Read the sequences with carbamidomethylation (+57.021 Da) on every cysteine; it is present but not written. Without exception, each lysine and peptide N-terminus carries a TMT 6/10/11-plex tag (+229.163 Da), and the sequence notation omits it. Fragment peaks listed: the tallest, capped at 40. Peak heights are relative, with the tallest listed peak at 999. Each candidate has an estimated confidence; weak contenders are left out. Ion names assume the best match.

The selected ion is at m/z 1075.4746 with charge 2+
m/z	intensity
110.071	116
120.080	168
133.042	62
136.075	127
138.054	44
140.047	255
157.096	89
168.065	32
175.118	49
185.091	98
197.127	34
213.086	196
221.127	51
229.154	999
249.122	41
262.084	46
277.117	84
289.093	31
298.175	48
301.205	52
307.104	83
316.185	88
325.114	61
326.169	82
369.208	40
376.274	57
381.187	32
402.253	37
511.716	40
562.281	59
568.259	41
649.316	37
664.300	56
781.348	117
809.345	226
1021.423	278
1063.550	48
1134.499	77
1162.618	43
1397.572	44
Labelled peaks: 229.15 y2 +PL | 316.19 y3 +S | 301.21 b1 +A | 402.25 b2 +T | 562.28 b3 +C | 649.32 b4 +S | 809.35 b5 +C | 1021.42 b7 +PD | 1134.50 b8 +I | 298.18 y3-18 | 781.35 a5 | 157.10 int SP-28 | 185.09 int SP | 213.09 int PD | 221.13 int TF-28 | 249.12 int TF | 262.08 int TC | 277.12 int FE | 326.17 int PDI | 120.08 imm. F | 133.04 imm. C(cam) | 136.08 imm. Y
Putative peptide: ATCSCPDICTFEYSPL
Certainty: 0.99
PTMs: only the fixed ones
Explained intensity: 73%
Protein match: Kazal-like domain-containing protein (NEMVEDRAFT_v1g8226, A7T5U4)
Protein positions: 23-38
Precursor neutral mass: 2148.935 Da
Termini: one end was not made by the enzyme
Stretches of unproven order: P6-D7, C9-Y13, P15-L16

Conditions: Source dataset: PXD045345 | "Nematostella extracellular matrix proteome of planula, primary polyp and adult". The biological source of the sample is Nematostella vectensis. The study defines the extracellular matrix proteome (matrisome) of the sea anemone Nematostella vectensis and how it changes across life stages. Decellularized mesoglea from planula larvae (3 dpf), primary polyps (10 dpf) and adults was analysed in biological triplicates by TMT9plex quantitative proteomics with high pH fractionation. The proteins were cleaved with trypsin. The instrument used was Q Exactive.